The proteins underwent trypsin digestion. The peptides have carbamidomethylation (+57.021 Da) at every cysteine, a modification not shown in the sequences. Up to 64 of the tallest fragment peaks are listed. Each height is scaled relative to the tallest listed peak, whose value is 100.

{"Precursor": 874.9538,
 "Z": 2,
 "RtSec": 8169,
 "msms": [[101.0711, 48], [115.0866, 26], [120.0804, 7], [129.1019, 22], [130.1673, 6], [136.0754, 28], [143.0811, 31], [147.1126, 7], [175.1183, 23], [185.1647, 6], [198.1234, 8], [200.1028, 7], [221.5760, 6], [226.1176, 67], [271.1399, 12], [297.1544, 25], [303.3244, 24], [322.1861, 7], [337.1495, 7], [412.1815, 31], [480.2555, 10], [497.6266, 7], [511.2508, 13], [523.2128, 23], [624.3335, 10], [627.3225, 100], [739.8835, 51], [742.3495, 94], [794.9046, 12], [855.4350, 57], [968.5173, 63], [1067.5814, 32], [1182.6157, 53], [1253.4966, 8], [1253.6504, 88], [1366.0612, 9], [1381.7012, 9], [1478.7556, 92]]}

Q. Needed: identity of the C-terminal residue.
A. R = arginine.

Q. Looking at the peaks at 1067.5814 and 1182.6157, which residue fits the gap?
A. The step is 115.0343; aspartate (D) has residue mass 115.0269 and matches it.

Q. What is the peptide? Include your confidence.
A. AAQPQADVLLN[Deamidated]FASFR
Confidence: high

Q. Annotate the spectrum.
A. 175.1183 (y1), 322.1861 (y2), 480.2555 (y4), 627.3225 (y5), 742.3495 (y6), 855.4350 (y7), 968.5173 (y8), 1067.5814 (y9), 1182.6157 (y10), 1253.6504 (y11), 1381.7012 (y12), 1478.7556 (y13), 739.8835 (y13(2+)), 143.0811 (b2), 271.1399 (b3), 794.9046 (y14-18(2+)), 115.0866 (a2), 198.1234 (int. QP-28), 200.1028 (int. AQ), 226.1176 (int. QP), 297.1544 (int. AQP), 412.1815 (int. PQAD), 511.2508 (int. PQADV), 624.3335 (int. PQADVL), 101.0711 (imm Q), 120.0804 (imm F)

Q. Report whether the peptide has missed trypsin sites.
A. None present.